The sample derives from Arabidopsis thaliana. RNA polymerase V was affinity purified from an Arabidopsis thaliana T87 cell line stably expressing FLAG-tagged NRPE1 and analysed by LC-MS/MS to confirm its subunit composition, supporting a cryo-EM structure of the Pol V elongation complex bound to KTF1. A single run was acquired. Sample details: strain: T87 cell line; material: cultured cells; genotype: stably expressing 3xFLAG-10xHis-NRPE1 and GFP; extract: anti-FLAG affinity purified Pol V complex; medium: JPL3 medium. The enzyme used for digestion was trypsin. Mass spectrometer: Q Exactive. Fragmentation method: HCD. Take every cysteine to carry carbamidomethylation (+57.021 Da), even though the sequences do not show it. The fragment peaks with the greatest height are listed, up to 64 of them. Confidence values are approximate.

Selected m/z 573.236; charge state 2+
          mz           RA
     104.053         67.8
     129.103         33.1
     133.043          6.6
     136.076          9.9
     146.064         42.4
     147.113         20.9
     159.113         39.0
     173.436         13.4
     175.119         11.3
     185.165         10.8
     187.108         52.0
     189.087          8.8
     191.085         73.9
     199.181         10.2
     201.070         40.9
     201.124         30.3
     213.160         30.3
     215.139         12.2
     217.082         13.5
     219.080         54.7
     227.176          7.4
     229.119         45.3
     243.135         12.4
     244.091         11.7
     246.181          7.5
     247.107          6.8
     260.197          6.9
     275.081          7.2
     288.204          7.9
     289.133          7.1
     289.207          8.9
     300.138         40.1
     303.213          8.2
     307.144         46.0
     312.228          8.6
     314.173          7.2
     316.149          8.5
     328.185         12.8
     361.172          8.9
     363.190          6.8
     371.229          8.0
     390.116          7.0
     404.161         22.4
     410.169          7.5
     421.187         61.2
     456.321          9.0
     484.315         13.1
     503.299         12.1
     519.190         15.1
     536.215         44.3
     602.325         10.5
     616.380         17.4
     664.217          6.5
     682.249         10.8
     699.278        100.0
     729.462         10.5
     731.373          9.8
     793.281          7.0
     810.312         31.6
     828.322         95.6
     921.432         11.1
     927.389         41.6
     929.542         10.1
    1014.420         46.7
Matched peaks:
| m/z | ion |
|---|---|
| 147.113 | y1+ +K |
| 307.144 | y2+ +C |
| 421.187 | y3+ +N |
| 536.215 | y4+ +D |
| 699.278 | y5+ +Y |
| 828.322 | y6+ +E |
| 927.389 | y7+ +V |
| 1014.420 | y8+ +S |
| 219.080 | b2+ +MS |
| 129.103 | y1-H2O+ |
| 289.133 | y2-H2O+ |
| 404.161 | y3-NH3+ |
| 519.190 | y4-NH3+ |
| 682.249 | y5-NH3+ |
| 810.312 | y6-H2O+ |
| 201.070 | b2-H2O+ |
| 300.138 | b3-H2O+ |
| 191.085 | a2+ |
| 159.113 | internal SV-CO |
| 187.108 | internal SV |
| 201.124 | internal VE-CO |
| 229.119 | internal VE |
| 275.081 | internal NC |
| 316.149 | internal SVE |
| 104.053 | immonium M |
| 133.043 | immonium C(cam) |
| 136.076 | immonium Y |
Leading candidate: MSVEYDNCK
ID confidence: confident, 99%
Mods: only the fixed ones
Chemical formula: C46H72N12O18S2
Cleavages seen: 8 of 8
Observed mass: 1144.457 Da
Order taken from the database: none